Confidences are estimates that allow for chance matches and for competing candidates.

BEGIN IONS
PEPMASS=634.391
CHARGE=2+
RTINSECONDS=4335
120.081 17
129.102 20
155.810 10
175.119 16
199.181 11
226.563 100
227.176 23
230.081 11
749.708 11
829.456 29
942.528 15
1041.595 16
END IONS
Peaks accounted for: 175.119 (y(1)+), 829.456 (y(7)+), 942.528 (y(8)+), 1041.595 (y(9)+), 227.176 (b(2)+), 199.181 (a(2)+)
Putative peptide: LIVLNAQLEVR
Certainty: 0.90
Modifications: none
Elemental formula: C57H102N16O16
Share of listed intensity explained: 39%
Bonds covered: 4 of 10
Neutral mass: 1266.767 Da
Residues whose order the peaks leave open: N5-V10

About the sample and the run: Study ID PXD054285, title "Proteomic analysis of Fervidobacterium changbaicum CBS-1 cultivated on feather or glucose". The specimen is from Fervidobacterium changbaicum. Digest: trypsin. Acquired on Orbitrap Exploris 480.